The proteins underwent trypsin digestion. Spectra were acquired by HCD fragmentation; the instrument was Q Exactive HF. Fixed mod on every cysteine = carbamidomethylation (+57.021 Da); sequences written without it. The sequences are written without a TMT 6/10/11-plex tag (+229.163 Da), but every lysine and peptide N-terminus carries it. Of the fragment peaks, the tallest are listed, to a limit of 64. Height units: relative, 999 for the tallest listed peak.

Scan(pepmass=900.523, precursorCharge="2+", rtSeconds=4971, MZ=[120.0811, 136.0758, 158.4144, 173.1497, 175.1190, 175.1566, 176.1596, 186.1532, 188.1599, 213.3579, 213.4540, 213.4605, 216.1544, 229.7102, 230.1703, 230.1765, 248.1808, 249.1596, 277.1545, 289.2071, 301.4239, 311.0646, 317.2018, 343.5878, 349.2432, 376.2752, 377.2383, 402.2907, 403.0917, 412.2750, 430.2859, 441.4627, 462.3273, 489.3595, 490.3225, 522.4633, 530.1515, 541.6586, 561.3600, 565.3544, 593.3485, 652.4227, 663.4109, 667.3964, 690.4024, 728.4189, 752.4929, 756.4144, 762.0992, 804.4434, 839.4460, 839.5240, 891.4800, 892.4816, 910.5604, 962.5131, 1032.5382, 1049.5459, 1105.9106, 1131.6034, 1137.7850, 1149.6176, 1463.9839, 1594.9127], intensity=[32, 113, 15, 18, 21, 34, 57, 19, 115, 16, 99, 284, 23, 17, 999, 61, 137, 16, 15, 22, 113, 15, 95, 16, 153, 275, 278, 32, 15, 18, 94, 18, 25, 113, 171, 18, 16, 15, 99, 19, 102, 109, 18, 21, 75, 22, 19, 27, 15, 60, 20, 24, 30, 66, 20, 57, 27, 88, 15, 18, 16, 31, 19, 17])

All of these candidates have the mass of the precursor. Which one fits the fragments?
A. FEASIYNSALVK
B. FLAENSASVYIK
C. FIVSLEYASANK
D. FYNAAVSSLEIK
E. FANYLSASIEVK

Choice B (FLAENSASVYIK). Matching the b and y ions to the spectrum gives 2 for A, 11 for B, 4 for C, 3 for D and 2 for E.

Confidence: near certain, 99%
Assignments: tag ion = 230.1703, b1 = 377.2383, y1 = 376.2752, b2 = 490.3225, a1 = 349.2432, Imm-Y = 136.0758, y2 = 489.3595, y3 = 652.4227, b3 = 561.3600, b8 = 1049.5459, b4 = 690.4024, b5 = 804.4434, b7 = 962.5131, Imm-F = 120.0811, b6 = 891.4800, a2 = 462.3273